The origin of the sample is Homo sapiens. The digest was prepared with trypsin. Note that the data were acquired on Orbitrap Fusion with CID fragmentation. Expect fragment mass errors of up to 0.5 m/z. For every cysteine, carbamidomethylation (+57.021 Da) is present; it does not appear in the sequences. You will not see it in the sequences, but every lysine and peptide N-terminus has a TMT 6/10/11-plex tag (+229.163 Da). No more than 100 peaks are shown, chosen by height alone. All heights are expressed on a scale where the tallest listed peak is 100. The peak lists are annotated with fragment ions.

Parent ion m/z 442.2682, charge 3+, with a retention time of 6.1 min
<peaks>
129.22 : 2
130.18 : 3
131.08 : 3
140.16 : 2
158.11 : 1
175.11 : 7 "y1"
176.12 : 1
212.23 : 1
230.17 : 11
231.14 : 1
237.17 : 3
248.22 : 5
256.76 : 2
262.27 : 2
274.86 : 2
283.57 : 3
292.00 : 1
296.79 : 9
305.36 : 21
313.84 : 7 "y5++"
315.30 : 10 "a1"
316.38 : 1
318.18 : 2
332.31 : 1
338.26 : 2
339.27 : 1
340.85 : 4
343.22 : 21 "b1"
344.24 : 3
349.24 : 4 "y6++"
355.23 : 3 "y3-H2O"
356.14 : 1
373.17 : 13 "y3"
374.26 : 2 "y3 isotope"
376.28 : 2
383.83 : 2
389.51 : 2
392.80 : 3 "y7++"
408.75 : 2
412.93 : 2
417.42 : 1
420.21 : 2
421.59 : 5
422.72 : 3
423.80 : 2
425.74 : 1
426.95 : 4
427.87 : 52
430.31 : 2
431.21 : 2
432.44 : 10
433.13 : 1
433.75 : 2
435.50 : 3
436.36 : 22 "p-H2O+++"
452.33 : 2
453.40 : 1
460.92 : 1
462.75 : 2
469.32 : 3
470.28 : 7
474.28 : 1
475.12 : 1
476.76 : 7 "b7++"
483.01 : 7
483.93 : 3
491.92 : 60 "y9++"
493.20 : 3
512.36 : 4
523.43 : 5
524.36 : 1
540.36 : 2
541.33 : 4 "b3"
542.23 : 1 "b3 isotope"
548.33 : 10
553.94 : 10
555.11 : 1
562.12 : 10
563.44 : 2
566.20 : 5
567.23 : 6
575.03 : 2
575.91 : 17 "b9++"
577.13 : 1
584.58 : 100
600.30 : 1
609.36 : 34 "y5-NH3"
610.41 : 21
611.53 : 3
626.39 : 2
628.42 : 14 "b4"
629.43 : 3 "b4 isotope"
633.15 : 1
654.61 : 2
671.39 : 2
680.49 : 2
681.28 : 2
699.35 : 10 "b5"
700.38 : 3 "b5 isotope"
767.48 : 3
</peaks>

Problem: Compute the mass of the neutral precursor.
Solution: First m/z − 1.00728, then × 3: 1323.783 Da.

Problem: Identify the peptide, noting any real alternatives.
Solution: LPTSAPRPTR (0.99)

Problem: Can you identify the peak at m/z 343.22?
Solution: m/z 343.22 is b1: the first residue (L), charge 1+.

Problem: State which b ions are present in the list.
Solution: b1, b3, b4, b5, b7 and b9.

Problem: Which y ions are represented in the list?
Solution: y1, y3, y5, y6, y7 and y9.